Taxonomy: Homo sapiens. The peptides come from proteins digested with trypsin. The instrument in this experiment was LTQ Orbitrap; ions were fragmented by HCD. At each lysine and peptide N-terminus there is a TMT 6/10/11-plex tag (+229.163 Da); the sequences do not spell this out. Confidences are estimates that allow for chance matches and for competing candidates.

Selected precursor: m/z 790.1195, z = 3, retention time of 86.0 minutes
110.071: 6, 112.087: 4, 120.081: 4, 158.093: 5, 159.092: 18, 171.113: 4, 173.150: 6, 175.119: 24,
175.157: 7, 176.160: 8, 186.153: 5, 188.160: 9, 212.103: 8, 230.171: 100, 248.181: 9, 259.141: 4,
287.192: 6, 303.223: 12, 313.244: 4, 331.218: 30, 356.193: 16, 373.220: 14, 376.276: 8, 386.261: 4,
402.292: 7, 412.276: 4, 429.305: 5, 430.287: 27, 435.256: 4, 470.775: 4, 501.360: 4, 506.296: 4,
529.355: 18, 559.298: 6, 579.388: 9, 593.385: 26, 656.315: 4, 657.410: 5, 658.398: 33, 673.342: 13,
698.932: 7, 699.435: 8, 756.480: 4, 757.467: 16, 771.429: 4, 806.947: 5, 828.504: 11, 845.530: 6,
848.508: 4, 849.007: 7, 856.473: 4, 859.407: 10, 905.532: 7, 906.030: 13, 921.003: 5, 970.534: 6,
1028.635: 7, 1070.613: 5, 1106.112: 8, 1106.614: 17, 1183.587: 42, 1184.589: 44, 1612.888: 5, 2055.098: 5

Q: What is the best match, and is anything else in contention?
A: TVVEVAKPNIGENWPTR (prob. 99%)

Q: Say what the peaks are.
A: 230.171 (whole tag); 1184.589 (y10 isotope); 1183.587 (y10); 658.398 (b4); 331.218 (b1); 430.287 (b2); 593.385 (b7²⁺); 175.119 (y1); 159.092 (immonium W); 529.355 (b3); 757.467 (b5); 356.193 (y3-NH3); 373.220 (y3); 906.030 (b13²⁺ isotope); 673.342 (y5); 303.223 (a1); 828.504 (b6); 859.407 (y7); 212.103 (internal PN); 699.435 (b9²⁺ isotope); 402.292 (a2); 849.007 (b12²⁺ isotope); 698.932 (b9²⁺); 905.532 (b13²⁺); 559.298 (y4); 429.305 (internal AK); 158.093 (y1-NH3); 657.410 (internal EVAK); 412.276 (b2-H2O); 656.315 (y5-NH3); 848.508 (b12²⁺); 259.141 (y2-NH3); 501.360 (a3); 171.113 (internal VA); 112.087 (immonium R-NH3)

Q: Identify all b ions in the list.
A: b1, b2, b3, b4, b5, b6, b7, b9, b12 and b13.

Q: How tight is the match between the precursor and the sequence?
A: From the calculated m/z, 790.1178, an error of +2.1 ppm follows.

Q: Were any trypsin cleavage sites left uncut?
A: No.